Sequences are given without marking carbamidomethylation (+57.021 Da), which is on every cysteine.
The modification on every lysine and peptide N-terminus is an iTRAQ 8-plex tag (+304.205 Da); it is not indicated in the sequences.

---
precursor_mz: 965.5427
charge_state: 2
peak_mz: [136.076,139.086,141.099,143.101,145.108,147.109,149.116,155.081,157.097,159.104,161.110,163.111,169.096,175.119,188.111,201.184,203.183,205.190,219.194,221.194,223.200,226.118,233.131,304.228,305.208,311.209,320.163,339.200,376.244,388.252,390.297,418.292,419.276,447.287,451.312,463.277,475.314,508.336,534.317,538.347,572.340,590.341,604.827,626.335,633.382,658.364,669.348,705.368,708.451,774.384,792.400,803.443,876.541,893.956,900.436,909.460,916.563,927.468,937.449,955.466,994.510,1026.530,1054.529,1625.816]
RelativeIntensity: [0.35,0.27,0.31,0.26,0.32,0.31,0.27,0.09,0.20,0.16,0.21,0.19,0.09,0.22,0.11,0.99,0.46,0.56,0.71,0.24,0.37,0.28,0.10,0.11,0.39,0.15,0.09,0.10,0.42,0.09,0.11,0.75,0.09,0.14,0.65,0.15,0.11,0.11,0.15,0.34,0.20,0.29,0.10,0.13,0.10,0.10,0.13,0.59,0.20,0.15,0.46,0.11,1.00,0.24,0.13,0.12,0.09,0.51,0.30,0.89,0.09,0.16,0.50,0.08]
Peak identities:
451.312 → y1 +K
538.347 → y2 +S
708.451 → y4 +GL
876.541 → y6 +PA
418.292 → b1 +L
475.314 → b2 +G
590.341 → b3 +D
705.368 → b4 +N[Deamidated]
792.400 → b5 +S
955.466 → b6 +Y
1054.529 → b7 +V
774.384 → b5-H2O
937.449 → b6-H2O
390.297 → a1
927.468 → a6
1026.530 → a7
226.118 → int PAG
339.200 → int PAGL
136.076 → Y immonium
305.208 → whole tag
Peptide call: LGDN[Deamidated]SYVPAGLSK (prob. 99%)
Modified residues: deamidation on N4
Formula: C72[13C]14H140N20[15N]2O27
Error: +2.1 ppm
Share of listed intensity explained: 46%
Backbone bonds with an ion: 10 of 12
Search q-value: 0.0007
Source protein: Uncharacterized protein (PHATR_46917, B5Y470)
Precursor neutral mass: 1929.071 Da
Residues the ladder does not order: P8-A9, G10-L11

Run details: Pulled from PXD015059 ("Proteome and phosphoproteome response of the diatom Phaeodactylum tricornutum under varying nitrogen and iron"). The sample is from Phaeodactylum tricornutum. The sample: material: cells. The proteins underwent trypsin digestion. Measurements were performed with LTQ Orbitrap Velos as the instrument.